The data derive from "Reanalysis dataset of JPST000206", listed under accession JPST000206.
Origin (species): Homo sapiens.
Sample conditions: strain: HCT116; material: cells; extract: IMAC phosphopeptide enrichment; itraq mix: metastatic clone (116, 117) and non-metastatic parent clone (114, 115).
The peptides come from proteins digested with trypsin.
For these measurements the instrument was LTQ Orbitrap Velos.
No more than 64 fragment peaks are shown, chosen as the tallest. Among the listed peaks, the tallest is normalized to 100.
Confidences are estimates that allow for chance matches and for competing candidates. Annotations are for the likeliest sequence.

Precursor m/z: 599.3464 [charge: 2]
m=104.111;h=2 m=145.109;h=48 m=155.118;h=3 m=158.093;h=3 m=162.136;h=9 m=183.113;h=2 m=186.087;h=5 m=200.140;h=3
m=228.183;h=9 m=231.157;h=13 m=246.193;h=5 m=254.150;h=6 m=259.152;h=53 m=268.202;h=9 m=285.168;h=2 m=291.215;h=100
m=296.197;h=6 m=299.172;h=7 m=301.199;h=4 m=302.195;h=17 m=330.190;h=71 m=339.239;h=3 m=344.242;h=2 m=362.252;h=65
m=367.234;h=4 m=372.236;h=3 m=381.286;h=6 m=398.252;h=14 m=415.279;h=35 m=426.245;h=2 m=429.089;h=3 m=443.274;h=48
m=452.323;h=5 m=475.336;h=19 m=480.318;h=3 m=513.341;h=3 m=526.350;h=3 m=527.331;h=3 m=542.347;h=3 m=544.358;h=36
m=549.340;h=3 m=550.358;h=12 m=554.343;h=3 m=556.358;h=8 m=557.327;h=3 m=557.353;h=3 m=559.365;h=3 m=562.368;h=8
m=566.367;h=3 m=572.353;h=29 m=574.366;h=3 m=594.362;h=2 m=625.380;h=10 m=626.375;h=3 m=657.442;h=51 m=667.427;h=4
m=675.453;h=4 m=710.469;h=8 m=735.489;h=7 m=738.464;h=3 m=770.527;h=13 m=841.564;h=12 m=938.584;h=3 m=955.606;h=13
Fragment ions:
  145.109 whole tag
  231.157 a(1)
  259.152 b(1)
  291.215 y(1)
  302.195 a(2)
  330.190 b(2)
  344.242 y(2)-H2O
  362.252 y(2)
  415.279 a(3)
  426.245 b(3)-NH3
  443.274 b(3)
  475.336 y(3)
  544.358 y(4)-H3PO4
  550.358 prec-H3PO4²⁺
  556.358 b(4)
  625.380 b(5)-H3PO4
  657.442 y(5)-H3PO4
  738.464 b(6)-H3PO4
  770.527 y(6)-H3PO4
  841.564 y(7)-H3PO4
Leading candidate: [+144.1021]-NALLS[+79.9663]LAK[+144.1021] (prob. 0.99)
Mods: an iTRAQ 4-plex tag on the N-terminus, phosphorylation on S5 and an iTRAQ 4-plex tag on K8
Formula: C45[13C]6H93N12[15N]2O16P
Theoretical neutral mass: 1196.6774 Da
Error: +0.7 ppm
Explained intensity: 73%
Cleavages seen: 7 of 7
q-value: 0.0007
Protein's organism: Homo sapiens
Measured neutral mass: 1196.678 Da
Order not fixed by the main ion series: none